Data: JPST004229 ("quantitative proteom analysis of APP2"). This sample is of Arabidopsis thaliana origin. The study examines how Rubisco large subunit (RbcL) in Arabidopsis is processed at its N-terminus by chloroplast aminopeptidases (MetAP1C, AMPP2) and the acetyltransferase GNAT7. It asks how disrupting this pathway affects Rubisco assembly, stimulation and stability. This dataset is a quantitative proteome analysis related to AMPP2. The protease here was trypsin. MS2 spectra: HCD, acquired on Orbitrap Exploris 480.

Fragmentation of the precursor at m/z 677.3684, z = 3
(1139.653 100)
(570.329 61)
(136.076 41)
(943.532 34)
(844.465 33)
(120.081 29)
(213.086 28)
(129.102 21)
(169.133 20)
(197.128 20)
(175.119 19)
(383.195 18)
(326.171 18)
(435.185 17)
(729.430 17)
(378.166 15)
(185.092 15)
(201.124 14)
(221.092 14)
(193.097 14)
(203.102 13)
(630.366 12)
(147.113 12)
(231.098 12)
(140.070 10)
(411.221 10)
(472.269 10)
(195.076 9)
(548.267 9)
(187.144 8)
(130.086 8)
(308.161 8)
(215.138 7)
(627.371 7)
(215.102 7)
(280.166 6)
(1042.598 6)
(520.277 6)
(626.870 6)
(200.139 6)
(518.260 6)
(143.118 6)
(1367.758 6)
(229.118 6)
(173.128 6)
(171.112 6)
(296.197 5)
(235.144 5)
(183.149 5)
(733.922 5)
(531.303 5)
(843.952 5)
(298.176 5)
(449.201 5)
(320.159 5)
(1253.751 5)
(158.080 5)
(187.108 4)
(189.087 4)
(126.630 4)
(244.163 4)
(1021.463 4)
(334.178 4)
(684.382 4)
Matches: {"ETLGYVDIPVVDVVNNKR": "99%"}
Modified residues: none | Elemental formula: C90H148N24O29 | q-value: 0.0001 | Observed mass: 2029.083 Da | Stretches of unproven order: E1-T2, G4-Y5, N15-K17
Peak annotations:
(1139.653 100) = y(10)
(570.329 61) = y(10)^2+
(136.076 41) = Imm-Y
(943.532 34) = y(8)
(844.465 33) = y(7)
(120.081 29) = unassigned
(213.086 28) = b(2)-H2O
(129.102 21) = unassigned
(169.133 20) = PV-CO internal
(197.128 20) = PV internal
(175.119 19) = y(1)
(383.195 18) = b(4)-H2O
(326.171 18) = b(3)-H2O
(435.185 17) = GYVD internal
(729.430 17) = y(6)
(378.166 15) = YVD internal
(185.092 15) = unassigned
(201.124 14) = DI-CO internal
(221.092 14) = GY internal
(193.097 14) = GY-CO internal
(203.102 13) = a(2)
(630.366 12) = y(5)
(147.113 12) = unassigned
(231.098 12) = b(2)
(140.070 10) = unassigned
(411.221 10) = PVVD internal
(472.269 10) = y(8)^2+
(195.076 9) = unassigned
(548.267 9) = unassigned
(187.144 8) = TL-CO internal
(130.086 8) = unassigned
(308.161 8) = unassigned
(215.138 7) = TL internal
(627.371 7) = y(11)^2+ isotope
(215.102 7) = VD internal
(280.166 6) = unassigned
(1042.598 6) = y(9)
(520.277 6) = unassigned
(626.870 6) = y(11)^2+
(200.139 6) = unassigned
(518.260 6) = unassigned
(143.118 6) = LG-CO internal
(1367.758 6) = y(12)
(229.118 6) = DI internal
(173.128 6) = unassigned
(171.112 6) = LG internal
(296.197 5) = PVV internal
(235.144 5) = unassigned
(183.149 5) = unassigned
(733.922 5) = y(13)^2+
(531.303 5) = y(4)
(843.952 5) = y(15)^2+
(298.176 5) = unassigned
(449.201 5) = unassigned
(320.159 5) = GYV internal
(1253.751 5) = unassigned
(158.080 5) = unassigned
(187.108 4) = VD-CO internal
(189.087 4) = unassigned
(126.630 4) = unassigned
(244.163 4) = unassigned
(1021.463 4) = unassigned
(334.178 4) = LGY internal
(684.382 4) = y(12)^2+